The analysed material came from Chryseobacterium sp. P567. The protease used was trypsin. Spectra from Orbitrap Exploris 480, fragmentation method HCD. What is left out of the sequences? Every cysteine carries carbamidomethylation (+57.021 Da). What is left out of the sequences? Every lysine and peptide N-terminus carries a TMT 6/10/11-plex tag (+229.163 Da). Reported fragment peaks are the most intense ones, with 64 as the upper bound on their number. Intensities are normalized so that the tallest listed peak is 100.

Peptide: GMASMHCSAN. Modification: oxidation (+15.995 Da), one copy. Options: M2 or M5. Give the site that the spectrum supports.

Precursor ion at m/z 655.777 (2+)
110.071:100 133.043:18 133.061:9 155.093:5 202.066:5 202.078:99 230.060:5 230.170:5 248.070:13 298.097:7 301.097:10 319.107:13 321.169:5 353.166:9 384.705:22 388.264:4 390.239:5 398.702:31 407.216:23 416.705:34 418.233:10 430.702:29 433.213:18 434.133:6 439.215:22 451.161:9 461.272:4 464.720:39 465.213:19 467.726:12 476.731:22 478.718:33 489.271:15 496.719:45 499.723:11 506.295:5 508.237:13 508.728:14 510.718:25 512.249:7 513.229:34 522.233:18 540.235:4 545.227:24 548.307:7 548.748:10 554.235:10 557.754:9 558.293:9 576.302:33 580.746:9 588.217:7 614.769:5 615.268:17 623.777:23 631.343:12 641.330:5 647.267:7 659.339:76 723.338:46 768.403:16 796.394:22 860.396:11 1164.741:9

So it is M5: GMASM(+15.99)HCSAN. Supporting ion data: b2+ at 418.233, b3+ at 489.271 and b4+ at 576.302. Fit: M5, not M2.

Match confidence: 0.99
Fragment matches:
- y1+, 133.061
- y4+, 451.161
- y5+, 588.217
- b2+, 418.233
- b3+, 489.271
- b4+, 576.302
- b5+, 723.338
- b6+, 860.396
- b6++, 430.702
- b7++, 510.718
- b8++, 554.235
- y4-NH3+, 434.133
- b4-H2O+, 558.293
- b5-CH4SO+, 659.339
- b6-CH4SO+, 796.394
- b8-H2O++, 545.227
- b9-H2O++, 580.746
- a2+, 390.239
- a3+, 461.272
- a4+, 548.307
- prec-CH4SO++, 623.777
- prec-NH3++, 647.267
- int. CSA-H2O, 301.097
- int. CSA, 319.107
- immonium H, 110.071
- immonium C(cam), 133.043
- tag ion, 230.170